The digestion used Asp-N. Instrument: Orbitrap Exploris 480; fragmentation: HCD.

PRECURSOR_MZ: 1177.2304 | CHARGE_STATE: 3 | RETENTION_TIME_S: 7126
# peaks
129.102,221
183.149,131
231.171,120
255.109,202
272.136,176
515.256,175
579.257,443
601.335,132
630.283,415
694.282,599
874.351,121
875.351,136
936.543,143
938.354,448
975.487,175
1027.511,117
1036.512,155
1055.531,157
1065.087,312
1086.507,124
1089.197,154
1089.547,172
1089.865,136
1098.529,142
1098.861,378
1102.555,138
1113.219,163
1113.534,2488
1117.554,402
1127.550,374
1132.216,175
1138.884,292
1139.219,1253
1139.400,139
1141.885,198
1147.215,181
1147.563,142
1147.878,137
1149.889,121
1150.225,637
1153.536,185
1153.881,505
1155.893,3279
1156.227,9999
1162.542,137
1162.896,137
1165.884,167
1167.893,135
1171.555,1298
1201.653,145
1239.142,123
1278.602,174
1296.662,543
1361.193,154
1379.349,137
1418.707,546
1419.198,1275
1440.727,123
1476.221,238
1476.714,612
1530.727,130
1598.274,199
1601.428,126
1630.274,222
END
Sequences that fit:
1) DRSLFVQELLLSTLVREESSSSDEDDRGEM[Oxidation]A (probable)
Mods: oxidation on M30
Elemental formula: C145H237N41O59S
Theoretical neutral mass: 3528.6526 Da
Precursor error: +4.7 ppm
Explained intensity: 66%
Backbone bonds with an ion: 10 of 30
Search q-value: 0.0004
Measured neutral mass: 3528.669 Da
Residues whose order the peaks leave open: S3-E8, L11-E18, R27-A31
Fragment ions: 579.26 = y5 | 694.28 = y6 | 938.35 = y8 | 1138.88 = y30^3 | 272.14 = b2 | 975.49 = b8 | 1201.65 = b10 | 601.34 = b10^2 | 1065.09 = b18^2 | 1239.14 = b22^2 | 1296.66 = b23^2 | 1361.19 = b24^2 | 1418.71 = b25^2 | 1476.22 = b26^2 | 515.26 = y5-CH4SO | 630.28 = y6-CH4SO | 874.35 = y8-CH4SO | 255.11 = b2-NH3 | 1155.89 = parent-CH4SO^3 | 1171.56 = parent-NH3^3 | 875.35 = y8-CH4SO+i | 1156.23 = parent-CH4SO^3+i | 1419.20 = b25^2+i | 1476.71 = b26^2+i